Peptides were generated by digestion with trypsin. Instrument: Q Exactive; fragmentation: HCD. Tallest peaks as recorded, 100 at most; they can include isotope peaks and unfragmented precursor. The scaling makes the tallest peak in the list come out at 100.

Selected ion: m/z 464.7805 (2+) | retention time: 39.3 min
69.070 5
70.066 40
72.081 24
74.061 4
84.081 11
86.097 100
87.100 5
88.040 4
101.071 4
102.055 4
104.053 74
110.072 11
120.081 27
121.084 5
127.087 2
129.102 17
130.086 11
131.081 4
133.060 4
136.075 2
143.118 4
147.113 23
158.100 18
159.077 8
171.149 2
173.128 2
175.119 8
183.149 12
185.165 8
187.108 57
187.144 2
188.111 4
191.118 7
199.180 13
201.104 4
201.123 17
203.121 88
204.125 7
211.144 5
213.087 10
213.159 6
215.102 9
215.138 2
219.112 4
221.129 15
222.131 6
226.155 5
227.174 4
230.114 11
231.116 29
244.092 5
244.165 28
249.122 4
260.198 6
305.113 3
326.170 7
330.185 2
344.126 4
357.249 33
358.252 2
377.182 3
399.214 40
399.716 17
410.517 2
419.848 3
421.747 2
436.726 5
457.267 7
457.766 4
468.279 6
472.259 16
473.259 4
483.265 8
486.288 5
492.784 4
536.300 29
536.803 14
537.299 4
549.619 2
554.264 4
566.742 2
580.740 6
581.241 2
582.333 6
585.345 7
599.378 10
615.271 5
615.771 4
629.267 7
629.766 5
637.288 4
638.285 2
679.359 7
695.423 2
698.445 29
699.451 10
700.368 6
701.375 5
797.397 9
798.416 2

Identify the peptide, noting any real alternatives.
MVVLEPLK
Confidence: very high, 99%
Other possibilities: none in contention

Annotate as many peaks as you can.
70.066 = Imm-P; 72.081 = Imm-V; 84.081 = Imm-K-NH3; 86.097 = Imm-L/I; 87.100 = Imm-L/I M+1; 102.055 = Imm-E; 104.053 = Imm-M; 129.102 = y1-H2O; 130.086 = y1-NH3; 147.113 = y1; 183.149 = internal PL-CO; 185.165 = internal VL-CO; 203.121 = a2; 204.125 = a2 M+1; 211.144 = internal PL; 213.159 = internal VL; 231.116 = b2; 260.198 = y2; 330.185 = b3; 357.249 = y3; 358.252 = y3 M+1; 468.279 = y4-H2O; 486.288 = y4; 599.378 = y5; 698.445 = y6; 699.451 = y6 M+1

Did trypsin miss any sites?
There are none.